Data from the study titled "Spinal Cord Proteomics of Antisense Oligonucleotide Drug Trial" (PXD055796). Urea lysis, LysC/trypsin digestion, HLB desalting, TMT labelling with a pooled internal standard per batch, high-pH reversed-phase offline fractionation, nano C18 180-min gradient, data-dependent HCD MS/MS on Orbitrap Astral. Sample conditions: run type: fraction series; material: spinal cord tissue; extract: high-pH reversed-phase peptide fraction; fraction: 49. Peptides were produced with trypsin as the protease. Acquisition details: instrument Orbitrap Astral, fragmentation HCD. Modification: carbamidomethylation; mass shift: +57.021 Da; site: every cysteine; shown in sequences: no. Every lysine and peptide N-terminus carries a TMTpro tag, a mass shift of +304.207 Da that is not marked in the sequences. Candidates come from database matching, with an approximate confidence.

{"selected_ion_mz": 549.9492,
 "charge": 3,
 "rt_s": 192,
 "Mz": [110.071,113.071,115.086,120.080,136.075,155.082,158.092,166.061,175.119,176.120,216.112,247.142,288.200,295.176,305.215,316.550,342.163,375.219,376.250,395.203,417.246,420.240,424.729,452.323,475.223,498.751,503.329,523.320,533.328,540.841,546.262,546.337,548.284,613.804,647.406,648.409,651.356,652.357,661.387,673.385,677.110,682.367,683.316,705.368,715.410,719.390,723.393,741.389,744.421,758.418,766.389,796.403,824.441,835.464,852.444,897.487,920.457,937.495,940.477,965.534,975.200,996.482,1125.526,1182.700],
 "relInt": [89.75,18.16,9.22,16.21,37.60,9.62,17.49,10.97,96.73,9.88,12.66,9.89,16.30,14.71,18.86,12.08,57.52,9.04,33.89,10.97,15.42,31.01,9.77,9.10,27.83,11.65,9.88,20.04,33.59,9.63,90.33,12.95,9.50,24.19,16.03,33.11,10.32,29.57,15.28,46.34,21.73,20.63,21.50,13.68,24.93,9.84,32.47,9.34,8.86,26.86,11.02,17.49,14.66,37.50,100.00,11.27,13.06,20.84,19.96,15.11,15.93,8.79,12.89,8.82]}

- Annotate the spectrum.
  y1+ +R: 175.119
y4+ +NAD: 475.223
y5+ +A: 546.262
y6+ +H: 683.316
y6++: 342.163
y7+ +L: 796.403
y9+ +AE: 996.482
y9++: 498.751
y10+ +E: 1125.526
b1+ +A: 376.250
b2+ +F: 523.320
b3+ +E: 652.357
b4+ +A: 723.393
b5+ +E: 852.444
b6+ +L: 965.534
y1-NH3+: 158.092
a5+: 824.441
imm. H: 110.071
imm. F: 120.080
cleaved tag: 305.215
y1+ M+1: 176.120

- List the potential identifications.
    AFEAELHANADR (confidence 0.99)

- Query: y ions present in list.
  y1, y4, y5, y6, y7, y9 and y10.

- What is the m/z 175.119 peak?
  That's y1+ at m/z 175.119, in other words the last residue (R), charge 1+.

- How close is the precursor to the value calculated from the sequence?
  The computed m/z is 549.9519; the error is therefore -4.8 ppm.

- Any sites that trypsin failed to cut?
  Missed sites: 0.